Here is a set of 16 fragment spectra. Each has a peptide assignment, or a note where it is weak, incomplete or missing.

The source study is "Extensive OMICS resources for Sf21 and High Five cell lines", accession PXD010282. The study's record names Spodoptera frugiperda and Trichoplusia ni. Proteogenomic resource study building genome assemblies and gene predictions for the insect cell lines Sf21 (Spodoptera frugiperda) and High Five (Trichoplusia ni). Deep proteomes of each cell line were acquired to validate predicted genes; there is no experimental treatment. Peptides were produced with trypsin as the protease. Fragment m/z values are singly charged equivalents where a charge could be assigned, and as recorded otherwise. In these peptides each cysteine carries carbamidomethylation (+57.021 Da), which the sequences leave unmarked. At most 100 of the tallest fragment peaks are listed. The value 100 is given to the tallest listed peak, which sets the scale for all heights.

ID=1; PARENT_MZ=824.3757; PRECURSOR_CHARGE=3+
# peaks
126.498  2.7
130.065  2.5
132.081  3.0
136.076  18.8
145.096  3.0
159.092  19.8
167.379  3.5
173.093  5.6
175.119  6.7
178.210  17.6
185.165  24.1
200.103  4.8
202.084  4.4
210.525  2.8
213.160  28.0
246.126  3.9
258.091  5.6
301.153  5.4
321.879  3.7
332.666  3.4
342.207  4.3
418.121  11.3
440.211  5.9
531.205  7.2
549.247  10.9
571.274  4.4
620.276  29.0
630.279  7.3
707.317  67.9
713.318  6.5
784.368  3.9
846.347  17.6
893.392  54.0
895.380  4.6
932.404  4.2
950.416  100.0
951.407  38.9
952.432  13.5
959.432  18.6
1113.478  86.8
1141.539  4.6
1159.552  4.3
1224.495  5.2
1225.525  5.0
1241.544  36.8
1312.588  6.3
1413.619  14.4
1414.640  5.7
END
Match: LVESPCCIVTAQYGWSANMER
How sure: 99%
Could also be: -
Monoisotopic mass: 2470.1079 Da
Mass error: -1.1 ppm
Backbone bonds with an ion: 14 of 20
Interpreted peaks:
* 136.076 = Imm-Y
* 145.096 = int TA-CO
* 159.092 = Imm-W
* 173.093 = int TA
* 175.119 = y_1
* 185.165 = a_2
* 200.103 = int AQ
* 213.160 = b_2
* 258.091 = int PC
* 301.153 = int TAQ
* 342.207 = b_3
* 418.121 = int PCC
* 531.205 = int PCCI
* 549.247 = y_4
* 620.276 = y_5
* 630.279 = int PCCIV
* 707.317 = y_6
* 846.347 = b_7
* 893.392 = y_7
* 932.404 = y_8-H2O
* 950.416 = y_8
* 959.432 = b_8
* 1113.478 = y_9
* 1141.539 = b_10-H2O
* 1159.552 = b_10
* 1224.495 = y_10-NH3
* 1241.544 = y_10
* 1312.588 = y_11
* 1413.619 = y_12

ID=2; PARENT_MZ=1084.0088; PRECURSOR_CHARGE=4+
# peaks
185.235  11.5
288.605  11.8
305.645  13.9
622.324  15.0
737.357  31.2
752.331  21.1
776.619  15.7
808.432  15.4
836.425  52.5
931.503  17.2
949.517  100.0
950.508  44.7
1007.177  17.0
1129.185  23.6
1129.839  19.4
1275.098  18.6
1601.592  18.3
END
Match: HSNALVDVLPPEADSSISM(+15.99)LQADEKPDVQYSDIGGM(+15.99)DTQK
How sure: 60%
Could also be: anything else 40%
Interpreted peaks:
* 622.324 = b_6
* 737.357 = b_7
* 752.331 = y_7
* 808.432 = a_8
* 836.425 = b_8
* 931.503 = b_9-H2O
* 949.517 = b_9

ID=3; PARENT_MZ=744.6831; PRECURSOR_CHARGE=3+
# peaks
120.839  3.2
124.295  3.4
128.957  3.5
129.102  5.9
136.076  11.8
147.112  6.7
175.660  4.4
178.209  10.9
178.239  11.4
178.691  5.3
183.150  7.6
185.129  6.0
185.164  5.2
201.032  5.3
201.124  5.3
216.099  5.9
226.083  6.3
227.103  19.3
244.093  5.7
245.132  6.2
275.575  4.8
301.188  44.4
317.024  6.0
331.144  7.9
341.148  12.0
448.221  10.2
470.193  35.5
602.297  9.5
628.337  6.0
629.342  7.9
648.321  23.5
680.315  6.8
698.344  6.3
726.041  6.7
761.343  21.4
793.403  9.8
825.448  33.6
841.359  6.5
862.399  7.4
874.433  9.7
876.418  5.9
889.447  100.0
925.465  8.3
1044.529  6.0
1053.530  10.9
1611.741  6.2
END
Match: CGLGELMLPENEPGSSIM(+15.99)PGK
How sure: 90%
Could also be: -
Monoisotopic mass: 2231.0272 Da
Mass error: +0.1 ppm
Backbone bonds with an ion: 7 of 20
Interpreted peaks:
* 129.102 = y_1-H2O
* 147.112 = y_1
* 216.099 = y_4-NH3++
* 301.188 = y_3
* 331.144 = b_3
* 341.148 = int PEN
* 448.221 = y_4
* 470.193 = int PENE
* 761.343 = b_7
* 825.448 = y_9-CH4SO
* 874.433 = b_8
* 889.447 = y_9

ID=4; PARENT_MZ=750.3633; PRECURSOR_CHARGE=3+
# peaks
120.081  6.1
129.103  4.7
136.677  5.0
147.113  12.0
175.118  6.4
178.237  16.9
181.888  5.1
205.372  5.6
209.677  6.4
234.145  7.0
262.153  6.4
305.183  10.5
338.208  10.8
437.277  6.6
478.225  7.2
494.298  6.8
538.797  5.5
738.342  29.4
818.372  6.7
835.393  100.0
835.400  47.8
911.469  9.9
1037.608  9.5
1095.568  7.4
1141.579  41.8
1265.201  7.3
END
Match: (-17.03)-QLIVGVNKM(+15.99)DSTEPPYSESR
How sure: 90%
Could also be: -
Monoisotopic mass: 2248.0682 Da
Mass error: -0.0 ppm
Backbone bonds with an ion: 8 of 19
Interpreted peaks:
* 175.118 = y_1
* 262.153 = y_2
* 338.208 = b_3
* 437.277 = b_4
* 478.225 = y_4
* 494.298 = b_5
* 738.342 = y_6
* 818.372 = y_7-NH3
* 835.393 = y_7

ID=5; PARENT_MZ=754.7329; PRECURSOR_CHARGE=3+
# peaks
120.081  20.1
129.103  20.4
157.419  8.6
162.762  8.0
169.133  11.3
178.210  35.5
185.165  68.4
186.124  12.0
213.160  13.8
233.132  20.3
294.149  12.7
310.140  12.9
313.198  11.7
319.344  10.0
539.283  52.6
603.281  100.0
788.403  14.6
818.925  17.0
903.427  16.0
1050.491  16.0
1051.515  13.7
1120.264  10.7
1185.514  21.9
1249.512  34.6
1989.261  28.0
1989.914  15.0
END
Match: LVENGIKPVYVFDGKPPDM(+15.99)K
How sure: 90%
Could also be: -
Monoisotopic mass: 2261.1766 Da
Mass error: +0.1 ppm
Backbone bonds with an ion: 7 of 19
Interpreted peaks:
* 120.081 = Imm-F
* 129.103 = y_1-H2O
* 185.165 = a_2
* 186.124 = int GK
* 213.160 = b_2
* 294.149 = y_2
* 310.140 = int PPD
* 539.283 = y_5-CH4SO
* 603.281 = y_5
* 788.403 = y_7
* 818.925 = y_14++
* 903.427 = y_8
* 1050.491 = y_9

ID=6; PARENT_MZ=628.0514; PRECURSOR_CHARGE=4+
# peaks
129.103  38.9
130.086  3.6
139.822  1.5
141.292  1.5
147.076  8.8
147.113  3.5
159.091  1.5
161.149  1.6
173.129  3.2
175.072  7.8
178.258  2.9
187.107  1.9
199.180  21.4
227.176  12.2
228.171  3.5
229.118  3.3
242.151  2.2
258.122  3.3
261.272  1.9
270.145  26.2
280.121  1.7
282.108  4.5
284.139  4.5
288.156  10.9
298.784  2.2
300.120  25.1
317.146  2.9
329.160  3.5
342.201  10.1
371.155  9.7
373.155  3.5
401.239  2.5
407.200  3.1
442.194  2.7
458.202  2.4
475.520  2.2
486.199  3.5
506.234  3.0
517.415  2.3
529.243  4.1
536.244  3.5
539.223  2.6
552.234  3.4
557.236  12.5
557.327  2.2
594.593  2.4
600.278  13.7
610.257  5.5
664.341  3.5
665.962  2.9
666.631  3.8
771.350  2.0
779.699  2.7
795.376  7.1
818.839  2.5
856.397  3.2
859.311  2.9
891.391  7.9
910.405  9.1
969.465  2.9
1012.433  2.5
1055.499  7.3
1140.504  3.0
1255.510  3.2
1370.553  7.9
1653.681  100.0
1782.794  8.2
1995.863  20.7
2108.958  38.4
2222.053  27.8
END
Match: SSILLDVKPWDDETDMKEMEK
How sure: 99%
Could also be: -
Monoisotopic mass: 2508.1764 Da
Mass error: +0.0 ppm
Backbone bonds with an ion: 16 of 20
Interpreted peaks:
* 129.103 = y_1-H2O
* 130.086 = y_1-NH3
* 147.076 = a_2
* 147.113 = y_1
* 159.091 = Imm-W
* 175.072 = b_2
* 199.180 = int IL-CO
* 227.176 = int IL
* 228.171 = int VK
* 229.118 = int LD
* 270.145 = b_3-H2O
* 284.139 = int PW
* 288.156 = b_3
* 342.201 = int LLD
* 401.239 = b_4
* 407.200 = y_3
* 506.234 = y_8++
* 536.244 = y_4
* 594.593 = y_14+++
* 664.341 = y_5
* 665.962 = y_16+++
* 795.376 = y_6
* 818.839 = y_13-NH3++
* 891.391 = y_14++
* 910.405 = y_7
* 1140.504 = y_9
* 1255.510 = y_10
* 1370.553 = y_11
* 1653.681 = y_13
* 1995.863 = y_16
* 2108.958 = y_17
* 2222.053 = y_18

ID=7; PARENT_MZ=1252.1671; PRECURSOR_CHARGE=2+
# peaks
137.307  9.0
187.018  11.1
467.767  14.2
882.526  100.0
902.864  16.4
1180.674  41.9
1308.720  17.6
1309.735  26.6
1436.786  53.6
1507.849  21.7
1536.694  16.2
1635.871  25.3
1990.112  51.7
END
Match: SLAPLGAEEGAAGAGAGGALPGAALVQAR
How sure: 60%
Could also be: anything else 40%
Interpreted peaks:
* 882.526 = y_9
* 1180.674 = y_13
* 1308.720 = y_15
* 1309.735 = y_15 iso1
* 1436.786 = y_17
* 1507.849 = y_18
* 1635.871 = y_20

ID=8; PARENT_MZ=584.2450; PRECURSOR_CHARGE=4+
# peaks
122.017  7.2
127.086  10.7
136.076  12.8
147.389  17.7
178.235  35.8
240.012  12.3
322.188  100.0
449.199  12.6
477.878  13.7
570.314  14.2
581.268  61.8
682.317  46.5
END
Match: M(+15.99)YDRPLAEHM(+15.99)CSETSGDFR
How sure: 60%
Could also be: anything else 40%
Interpreted peaks:
* 136.076 = Imm-Y
* 322.188 = y_2
* 581.268 = y_5
* 682.317 = y_6

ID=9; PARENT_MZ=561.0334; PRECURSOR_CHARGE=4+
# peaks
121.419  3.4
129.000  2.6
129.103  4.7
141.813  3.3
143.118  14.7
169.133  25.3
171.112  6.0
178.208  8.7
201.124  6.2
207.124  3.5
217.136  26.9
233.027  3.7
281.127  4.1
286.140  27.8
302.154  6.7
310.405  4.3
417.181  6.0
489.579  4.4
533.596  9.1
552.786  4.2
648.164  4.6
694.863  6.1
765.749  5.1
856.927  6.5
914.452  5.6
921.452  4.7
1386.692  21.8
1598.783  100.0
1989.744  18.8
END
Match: IMGLDLPDGGHLTHGFFTANK
How sure: 60%
Could also be: anything else 40%
Interpreted peaks:
* 129.103 = y_1-H2O
* 143.118 = int GL-CO
* 171.112 = int GL
* 217.136 = a_2
* 286.140 = int GLD
* 302.154 = b_3
* 417.181 = int MGLD
* 533.596 = y_15+++
* 921.452 = y_8
* 1386.692 = y_13
* 1598.783 = y_15

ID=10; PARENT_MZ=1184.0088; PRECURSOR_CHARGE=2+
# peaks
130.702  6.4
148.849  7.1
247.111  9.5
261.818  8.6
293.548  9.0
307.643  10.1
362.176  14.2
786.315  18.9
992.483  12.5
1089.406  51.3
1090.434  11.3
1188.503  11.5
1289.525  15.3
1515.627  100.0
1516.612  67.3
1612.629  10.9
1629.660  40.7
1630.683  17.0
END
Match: TIM(+15.99)VNYNPETVSTDYDMSDR
How sure: 90%
Could also be: -
Monoisotopic mass: 2366.0042 Da
Mass error: -0.5 ppm
Backbone bonds with an ion: 7 of 19
Interpreted peaks:
* 247.111 = int M(+15.99)V
* 362.176 = b_3
* 786.315 = y_6
* 1089.406 = y_9
* 1188.503 = y_10
* 1289.525 = y_11
* 1515.627 = y_13
* 1612.629 = y_14-NH3
* 1629.660 = y_14

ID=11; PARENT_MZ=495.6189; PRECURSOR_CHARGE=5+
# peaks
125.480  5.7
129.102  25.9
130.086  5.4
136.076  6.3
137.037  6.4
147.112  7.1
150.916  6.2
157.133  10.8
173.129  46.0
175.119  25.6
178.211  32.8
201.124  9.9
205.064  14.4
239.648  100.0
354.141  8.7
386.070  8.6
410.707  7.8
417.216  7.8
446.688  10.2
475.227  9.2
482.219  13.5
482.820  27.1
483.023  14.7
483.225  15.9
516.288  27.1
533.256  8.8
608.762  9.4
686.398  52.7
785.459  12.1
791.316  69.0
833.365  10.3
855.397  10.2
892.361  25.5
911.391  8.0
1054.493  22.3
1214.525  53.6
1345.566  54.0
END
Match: M(+15.99)YDRPLAEHMCSETSGDFRR
How sure: 70%
Could also be: MYDRPLAEHM(+15.99)CSETSGDFRR 20%
These differ only in where the modification sits.
Interpreted peaks, assuming the first:
* 136.076 = Imm-Y
* 175.119 = y_1
* 239.648 = y_3++
* 410.707 = y_7-H2O++
* 475.227 = y_8-H2O++
* 482.820 = p-CH4SO^5
* 483.023 = p-CH4SO^5 iso1
* 483.225 = p-CH4SO^5 iso2
* 1054.493 = y_9
* 1214.525 = y_10
* 1345.566 = y_11

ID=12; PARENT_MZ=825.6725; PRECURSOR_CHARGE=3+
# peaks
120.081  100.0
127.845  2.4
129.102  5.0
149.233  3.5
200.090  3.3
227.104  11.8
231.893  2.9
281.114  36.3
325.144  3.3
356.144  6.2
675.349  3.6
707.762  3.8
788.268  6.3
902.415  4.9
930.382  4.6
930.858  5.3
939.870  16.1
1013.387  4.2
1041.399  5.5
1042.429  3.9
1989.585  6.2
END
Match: EEKKEEEPEESDDDMGFGLFD
How sure: 60%
Could also be: anything else 40%
Interpreted peaks:
* 120.081 = Imm-F
* 227.104 = int EP
* 281.114 = y_2
* 356.144 = int EEP
* 902.415 = b_7
* 930.858 = b_16-NH3++
* 1041.399 = b_18++

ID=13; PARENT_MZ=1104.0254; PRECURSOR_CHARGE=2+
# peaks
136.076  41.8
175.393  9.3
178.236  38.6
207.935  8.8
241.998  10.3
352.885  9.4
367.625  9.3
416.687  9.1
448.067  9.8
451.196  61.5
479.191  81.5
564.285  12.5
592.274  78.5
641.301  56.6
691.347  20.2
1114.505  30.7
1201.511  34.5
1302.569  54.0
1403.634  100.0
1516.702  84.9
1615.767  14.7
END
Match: (-17.03)-QFGYLVLTTSGGIMDHEEAR
How sure: 90%
Could also be: -
Monoisotopic mass: 2206.0365 Da
Mass error: -0.1 ppm
Backbone bonds with an ion: 8 of 19
Interpreted peaks:
* 136.076 = Imm-Y
* 451.196 = a_4
* 479.191 = b_4
* 592.274 = b_5
* 641.301 = y_5
* 691.347 = b_6
* 1114.505 = y_10
* 1201.511 = y_11
* 1302.569 = y_12
* 1403.634 = y_13
* 1516.702 = y_14
* 1615.767 = y_15

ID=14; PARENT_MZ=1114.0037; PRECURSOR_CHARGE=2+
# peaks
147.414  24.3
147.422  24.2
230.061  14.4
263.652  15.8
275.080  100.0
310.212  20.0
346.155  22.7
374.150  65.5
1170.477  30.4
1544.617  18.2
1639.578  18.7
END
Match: CNVPLVLM(+15.99)NSFNTDDDTQK
How sure: 60%
Could also be: anything else 40%
Interpreted peaks:
* 275.080 = b_2
* 310.212 = int VPL
* 346.155 = a_3
* 374.150 = b_3
* 1170.477 = y_10

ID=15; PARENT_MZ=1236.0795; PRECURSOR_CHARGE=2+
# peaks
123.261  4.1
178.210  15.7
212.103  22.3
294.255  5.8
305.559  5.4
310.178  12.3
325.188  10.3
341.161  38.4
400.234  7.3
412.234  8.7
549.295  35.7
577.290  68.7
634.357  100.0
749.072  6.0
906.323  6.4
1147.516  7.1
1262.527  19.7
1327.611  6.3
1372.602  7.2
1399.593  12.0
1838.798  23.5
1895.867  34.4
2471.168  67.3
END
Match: GPWVHPEIDNPEYTSDPNLYK
How sure: 60%
Could also be: anything else 40%
Interpreted peaks:
* 212.103 = int NP
* 310.178 = y_2
* 325.188 = int PNL
* 341.161 = b_3
* 549.295 = a_5
* 577.290 = b_5
* 634.357 = y_5

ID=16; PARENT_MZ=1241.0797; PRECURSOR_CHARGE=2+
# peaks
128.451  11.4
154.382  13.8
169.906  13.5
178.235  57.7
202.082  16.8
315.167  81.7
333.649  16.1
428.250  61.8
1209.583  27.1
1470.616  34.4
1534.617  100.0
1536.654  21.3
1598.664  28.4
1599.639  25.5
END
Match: SNIILDVKPWDDETDM(+15.99)VAM(+15.99)EK
How sure: 60%
Could also be: anything else 40%
Interpreted peaks:
* 202.082 = b_2
* 315.167 = b_3
* 428.250 = b_4
* 1598.664 = y_13